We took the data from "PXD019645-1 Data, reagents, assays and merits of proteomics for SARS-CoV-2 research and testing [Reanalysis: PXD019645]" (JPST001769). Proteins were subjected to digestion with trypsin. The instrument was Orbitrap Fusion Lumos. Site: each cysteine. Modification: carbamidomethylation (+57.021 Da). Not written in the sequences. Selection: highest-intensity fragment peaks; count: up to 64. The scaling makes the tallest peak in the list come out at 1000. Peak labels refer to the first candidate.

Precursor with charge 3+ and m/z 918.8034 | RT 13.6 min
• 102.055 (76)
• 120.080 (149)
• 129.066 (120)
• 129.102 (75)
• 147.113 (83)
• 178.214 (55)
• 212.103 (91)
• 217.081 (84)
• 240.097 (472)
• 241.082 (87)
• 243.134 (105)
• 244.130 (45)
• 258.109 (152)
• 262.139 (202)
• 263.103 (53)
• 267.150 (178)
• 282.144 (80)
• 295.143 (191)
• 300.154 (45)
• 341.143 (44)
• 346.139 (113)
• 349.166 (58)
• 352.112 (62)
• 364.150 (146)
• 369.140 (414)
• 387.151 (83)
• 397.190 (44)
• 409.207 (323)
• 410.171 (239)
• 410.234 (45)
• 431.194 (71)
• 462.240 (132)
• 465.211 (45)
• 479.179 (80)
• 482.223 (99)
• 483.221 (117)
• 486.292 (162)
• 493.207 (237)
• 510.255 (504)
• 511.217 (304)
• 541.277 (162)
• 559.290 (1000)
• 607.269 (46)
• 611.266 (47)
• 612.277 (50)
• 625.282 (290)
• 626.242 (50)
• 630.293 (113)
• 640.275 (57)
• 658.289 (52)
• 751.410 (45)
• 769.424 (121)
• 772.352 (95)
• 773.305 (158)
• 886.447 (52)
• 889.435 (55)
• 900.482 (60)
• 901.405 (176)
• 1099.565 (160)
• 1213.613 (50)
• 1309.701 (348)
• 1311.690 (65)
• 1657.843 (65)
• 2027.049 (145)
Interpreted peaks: {"102.055": "a1", "129.102": "y1-H2O", "147.113": "y1", "212.103": "int NP", "240.097": "b2-H2O", "241.082": "b2-NH3", "243.134": "int EL", "258.109": "b2", "282.144": "int PPS", "300.154": "int EVA", "369.140": "b3-H2O", "387.151": "b3", "462.240": "y4", "482.223": "b4-H2O", "541.277": "y5-H2O", "559.290": "y5", "611.266": "b5-H2O", "751.410": "y7-H2O", "769.424": "y7", "886.447": "y16²⁺", "900.482": "y8", "1099.565": "y10", "1309.701": "y12", "1657.843": "y15", "2027.049": "y19"}
Call: EQELEVAAINPNHPLAQMPLPPSMK (confidence 0.99)
Monoisotopic mass: 2753.3881 Da; Bonds covered: 12 of 24; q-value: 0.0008; Measured neutral mass: 2753.388 Da; Order not shown by the fragments: E1-Q2, L4-V6, A7-I9, P11-H13, P14-L15, A16-Q17, P19-L20, P22-M24